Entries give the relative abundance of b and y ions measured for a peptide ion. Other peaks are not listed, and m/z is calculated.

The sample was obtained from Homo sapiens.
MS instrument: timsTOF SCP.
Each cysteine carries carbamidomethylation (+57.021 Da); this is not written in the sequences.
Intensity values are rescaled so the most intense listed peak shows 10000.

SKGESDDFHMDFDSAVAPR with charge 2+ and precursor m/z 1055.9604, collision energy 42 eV
  272.172[7603] y2+
  513.314[2644] y5+
  600.346[2479] y6+
  604.257[10000] b6+
  715.373[2644] y7+
  719.284[2067] b7+
  977.469[7109] y9+
  1003.412[6035] b9+

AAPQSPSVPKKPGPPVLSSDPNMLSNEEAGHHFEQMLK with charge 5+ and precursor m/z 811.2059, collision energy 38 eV
  260.197[1023] y2+
  368.193[3069] b4+
  455.225[8066] b5+
  519.296[5342] y4+
  535.266[7046] y8++
  563.777[10000] y9++
  599.295[6021] y10++
  639.310[4658] b7+
  648.339[4773] y5+
  663.817[5454] y11++
  728.338[9771] y12++
  738.378[2500] b8+
  785.359[6934] y13++
  795.407[2842] y6+
  828.875[6250] y14++
  835.431[8066] b9+
  885.417[5229] y15++
  932.466[3750] y7+
  950.938[7500] y16++
  971.026[3069] b20++
  1019.552[6138] b21++
  1056.485[3750] y18++
  1076.573[6250] b22++
  1126.546[5454] y9+
  1197.583[3977] y10+

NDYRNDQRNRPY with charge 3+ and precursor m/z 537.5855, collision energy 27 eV
  279.134[1458] y2+
  417.222[10000] y6++
  435.235[2610] y3+
  474.736[3762] y7++
  531.757[2542] y8++
  549.242[1458] b4+
  549.278[1051] y4+
  609.808[3289] y9++
  663.284[2068] b5+
  666.811[1492] b10++
  778.311[3796] b6+

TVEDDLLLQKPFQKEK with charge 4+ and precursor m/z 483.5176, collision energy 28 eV
  276.155[5107] y2+
  388.719[8296] y6++
  404.250[4363] y3+
  445.193[5532] b4+
  452.766[9253] y7++
  532.309[6807] y4+
  560.220[2874] b5+
  573.338[10000] y9++
  629.880[4255] y10++
  679.377[2659] y5+
  776.430[4680] y6+
  801.448[5215] y13++
  828.454[2554] b14++
  904.525[5640] y7+

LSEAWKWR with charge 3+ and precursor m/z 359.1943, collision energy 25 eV
  338.190[7578] y4++
  361.198[8843] y2+
  438.230[7051] y6++
  481.746[8315] y7++
  489.293[10000] y3+
  675.373[4211] y4+
  746.410[5156] y5+
  875.452[3369] y6+

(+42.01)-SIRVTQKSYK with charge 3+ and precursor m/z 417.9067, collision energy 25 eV
  310.176[5293] y2+
  397.208[9634] y3+
  399.235[6177] b3+
  471.772[5220] b8++
  498.303[10000] b4+
  505.293[3015] y8++
  525.303[5220] y4+
  561.835[6543] y9++
  599.351[4558] b5+
  653.362[3457] y5+
  727.410[3457] b6+
  754.409[3308] y6+